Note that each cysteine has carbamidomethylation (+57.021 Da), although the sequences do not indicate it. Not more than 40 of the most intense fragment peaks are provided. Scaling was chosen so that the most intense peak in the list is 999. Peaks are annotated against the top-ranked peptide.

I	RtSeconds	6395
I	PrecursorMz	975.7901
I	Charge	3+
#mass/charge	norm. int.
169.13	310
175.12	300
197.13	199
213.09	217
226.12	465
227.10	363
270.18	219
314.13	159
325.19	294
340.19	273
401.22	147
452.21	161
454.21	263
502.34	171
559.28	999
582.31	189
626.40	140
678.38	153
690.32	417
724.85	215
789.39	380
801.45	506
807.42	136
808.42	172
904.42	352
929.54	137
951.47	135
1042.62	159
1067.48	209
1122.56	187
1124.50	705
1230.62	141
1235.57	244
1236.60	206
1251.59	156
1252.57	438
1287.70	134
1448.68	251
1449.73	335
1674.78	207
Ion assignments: internal PV-CO at 169.13, y1 at 175.12, internal PV at 197.13, internal PQ at 226.12, internal EP at 227.10, b3 at 314.13, internal PVQ at 325.19, internal PEL at 340.19, internal PQPE at 452.21, internal PMPQ at 454.21, y5 at 559.28, internal PELIE at 582.31, internal PQPELI at 678.38, y6 at 690.32, y13++ at 724.85, y7 at 789.39, y8 at 904.42, y9 at 1067.48, y10 at 1124.50, b11 at 1251.59, y11 at 1252.57, y13 at 1448.68, y15 at 1674.78
Interpretation: SEPMPQPELIEPEPVQGYDVMPGTER, probable
Mods: none | Calculated mass: 2924.3572 Da | Source protein: DNA translocase FtsK (SPO3416, Q5LMZ6) | Order not shown by the fragments: S1-P3, M4-E11, P12-E13, P14-V15, P22-E25

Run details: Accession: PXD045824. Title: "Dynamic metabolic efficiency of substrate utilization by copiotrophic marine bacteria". Species in the dataset: Alteromonas macleodii and Ruegeria pomeroyi DSS-3. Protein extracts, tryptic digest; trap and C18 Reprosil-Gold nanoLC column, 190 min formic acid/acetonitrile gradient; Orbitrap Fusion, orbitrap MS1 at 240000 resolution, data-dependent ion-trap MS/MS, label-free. Recorded for this sample: strain: DSS-3; material: cells; medium: glucose + acetate. The digest was prepared with trypsin. The mass spectrometer was Orbitrap Fusion.